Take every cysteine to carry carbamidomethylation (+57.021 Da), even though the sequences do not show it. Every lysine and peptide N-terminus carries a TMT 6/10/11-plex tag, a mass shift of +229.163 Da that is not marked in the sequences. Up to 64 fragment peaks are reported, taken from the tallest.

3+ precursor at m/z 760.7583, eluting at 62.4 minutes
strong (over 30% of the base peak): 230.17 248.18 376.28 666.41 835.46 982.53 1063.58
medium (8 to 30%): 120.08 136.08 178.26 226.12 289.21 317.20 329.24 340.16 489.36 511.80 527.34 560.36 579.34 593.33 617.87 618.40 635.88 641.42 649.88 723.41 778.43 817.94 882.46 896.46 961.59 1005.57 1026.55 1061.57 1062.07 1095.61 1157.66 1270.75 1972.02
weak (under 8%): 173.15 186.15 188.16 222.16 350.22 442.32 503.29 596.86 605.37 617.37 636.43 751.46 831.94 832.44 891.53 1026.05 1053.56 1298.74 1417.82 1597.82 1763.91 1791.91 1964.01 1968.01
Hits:
- SPLRPQNYLFGCELK	99%
Molecular formula: C98[13C]8H168N24[15N]2O27S; Calculated monoisotopic mass: 2279.2502 Da; Explained intensity: 62%; Bonds covered: 11 of 14; Neutral mass: 2279.253 Da; Specificity: one end was not made by the enzyme; Order not shown by the fragments: P2-L3, P5-N7
Ions assigned: 120.08 imm. F | 136.08 imm. Y | 226.12 internal PQ | 230.17 intact tag | 289.21 a1 | 317.20 b1 | 340.16 internal PQN | 376.28 y1 | 489.36 y2 | 503.29 b7-NH3²⁺ | 511.80 b7²⁺ | 527.34 b3 | 593.33 b8²⁺ | 618.40 y3 | 649.88 b9²⁺ | 666.41 b4-NH3 | 723.41 b10²⁺ | 778.43 y4 | 831.94 b12²⁺ | 832.44 b12²⁺ isotope | 835.46 y5 | 891.53 b6-NH3 | 896.46 b13²⁺ | 982.53 y6 | 1005.57 b7-NH3 | 1095.61 y7 | 1270.75 a9 | 1298.74 b9 | 1597.82 y11 | 1763.91 a13 | 1791.91 b13

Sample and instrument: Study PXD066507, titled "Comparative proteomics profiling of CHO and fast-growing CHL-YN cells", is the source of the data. This one is from Cricetulus griseus. Experimental condition: tmt channels: CHO-K1-IgG cells, CHL-YN-IgG cells, lung tissue (triplicates); fraction: 24. Enzymatic digestion was performed using trypsin. The fragmentation method was HCD, and the measurements were made on Orbitrap Fusion Lumos.